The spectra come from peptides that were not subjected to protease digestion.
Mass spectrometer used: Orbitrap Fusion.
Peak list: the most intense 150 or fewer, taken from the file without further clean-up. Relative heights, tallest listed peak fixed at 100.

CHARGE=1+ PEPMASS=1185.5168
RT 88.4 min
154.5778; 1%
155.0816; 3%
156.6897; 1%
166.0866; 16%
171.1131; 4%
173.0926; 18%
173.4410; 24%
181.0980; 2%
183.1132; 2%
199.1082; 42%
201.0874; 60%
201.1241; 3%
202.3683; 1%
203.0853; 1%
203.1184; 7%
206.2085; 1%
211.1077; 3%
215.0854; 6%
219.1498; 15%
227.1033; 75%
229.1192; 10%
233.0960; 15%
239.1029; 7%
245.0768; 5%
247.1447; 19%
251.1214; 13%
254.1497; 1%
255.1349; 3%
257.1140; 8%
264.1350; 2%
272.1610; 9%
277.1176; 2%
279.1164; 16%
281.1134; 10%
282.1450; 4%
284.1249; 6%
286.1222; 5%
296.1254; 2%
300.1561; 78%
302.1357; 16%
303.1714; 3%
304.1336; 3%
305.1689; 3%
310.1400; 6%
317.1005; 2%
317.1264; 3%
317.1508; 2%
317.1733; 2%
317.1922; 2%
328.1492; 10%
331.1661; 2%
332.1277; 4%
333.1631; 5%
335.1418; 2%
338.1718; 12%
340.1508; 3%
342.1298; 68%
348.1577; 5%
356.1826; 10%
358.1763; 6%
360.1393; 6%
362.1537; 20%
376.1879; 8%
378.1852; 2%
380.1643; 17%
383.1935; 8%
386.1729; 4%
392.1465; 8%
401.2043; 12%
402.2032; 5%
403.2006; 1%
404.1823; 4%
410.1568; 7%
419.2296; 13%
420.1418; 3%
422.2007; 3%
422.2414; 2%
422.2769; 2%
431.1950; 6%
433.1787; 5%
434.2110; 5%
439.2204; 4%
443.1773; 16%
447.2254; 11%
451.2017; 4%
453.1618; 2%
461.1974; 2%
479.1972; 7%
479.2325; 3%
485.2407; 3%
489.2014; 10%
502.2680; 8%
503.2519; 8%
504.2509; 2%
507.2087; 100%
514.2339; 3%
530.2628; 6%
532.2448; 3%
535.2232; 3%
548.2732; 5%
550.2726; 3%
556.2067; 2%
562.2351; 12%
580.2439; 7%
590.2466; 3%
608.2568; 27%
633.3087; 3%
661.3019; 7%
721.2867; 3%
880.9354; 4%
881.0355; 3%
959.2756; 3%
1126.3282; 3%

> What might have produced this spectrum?
AEVFMTPEDF
Conf.: 0.99

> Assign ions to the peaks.
166.0866: y1, 173.0926: a2, 201.0874: b2, 272.1610: a3, 281.1134: y2, 300.1561: b3, 310.1400: internal TPE-18, 328.1492: internal TPE, 342.1298: internal PED, 358.1763: internal EVF-18, 362.1537: internal FMT-18, 376.1879: internal EVF, 378.1852: internal VFM, 380.1643: internal FMT, 392.1465: y3-18, 410.1568: y3, 419.2296: a4, 443.1773: internal TPED, 447.2254: b4, 479.2325: internal VFMT, 489.2014: y4-18, 507.2087: y4, 590.2466: y5-18, 608.2568: y5, 661.3019: b6-18, 721.2867: y6-18